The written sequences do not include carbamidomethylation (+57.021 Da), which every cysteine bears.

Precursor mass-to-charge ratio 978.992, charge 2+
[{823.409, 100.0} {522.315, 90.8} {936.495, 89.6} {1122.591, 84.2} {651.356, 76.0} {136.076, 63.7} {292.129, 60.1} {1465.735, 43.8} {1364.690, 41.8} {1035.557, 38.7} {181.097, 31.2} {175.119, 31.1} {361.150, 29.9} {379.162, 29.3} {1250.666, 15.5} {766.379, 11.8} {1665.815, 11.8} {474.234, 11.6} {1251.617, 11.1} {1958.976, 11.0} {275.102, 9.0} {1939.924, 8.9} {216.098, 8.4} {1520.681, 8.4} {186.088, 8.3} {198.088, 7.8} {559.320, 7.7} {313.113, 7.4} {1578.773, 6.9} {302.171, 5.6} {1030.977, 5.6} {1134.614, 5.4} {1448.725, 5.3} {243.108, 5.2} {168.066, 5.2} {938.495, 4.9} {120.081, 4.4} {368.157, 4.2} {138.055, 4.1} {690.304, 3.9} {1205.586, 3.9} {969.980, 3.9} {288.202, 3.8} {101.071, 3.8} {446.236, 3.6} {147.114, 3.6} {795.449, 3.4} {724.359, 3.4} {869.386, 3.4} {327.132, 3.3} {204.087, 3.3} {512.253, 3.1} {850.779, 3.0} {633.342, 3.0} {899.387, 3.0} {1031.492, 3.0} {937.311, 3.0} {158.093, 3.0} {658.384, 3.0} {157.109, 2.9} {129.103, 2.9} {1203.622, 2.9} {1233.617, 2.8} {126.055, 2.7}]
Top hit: YQSLTNQSVLGDEPHLR
Match confidence: 0.99
Elemental formula: C84H133N25O29 | Calculated monoisotopic mass: 1955.9701 Da | Cleavages seen: 13 of 16 | Protein: Heat shock protein 83 (HSP83, P12861) | Protein positions: 46-62 | Precursor neutral mass: 1955.969 Da
Peak identities:
Q immonium	101.071
Y immonium	136.076
y_1-H2O	157.109
y_1-NH3	158.093
y_1	175.119
QS-H2O internal	198.088
QS internal	216.098
NQ internal	243.108
b_2-NH3	275.102
y_2	288.202
b_2	292.129
SLT internal	302.171
b_3-H2O	361.150
b_3	379.162
b_4-H2O	474.234
y_4	522.315
y_5-H2O	633.342
y_5	651.356
b_6-NH3	690.304
y_13-H2O++	724.359
y_6	766.379
y_7	823.409
y_8	936.495
p-H2O++	969.980
y_9	1035.557
y_10	1122.591
y_11-NH3	1233.617
y_12	1364.690
y_13-NH3	1448.725
y_13	1465.735

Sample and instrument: In terms of species, the sample is from Trypanosoma brucei. Conditions of this sample: material: cells; time: bloodstream form. The digest was prepared with trypsin. Acquired on Q Exactive. Where isotope peaks gave a fragment's charge, it was converted to its singly charged m/z.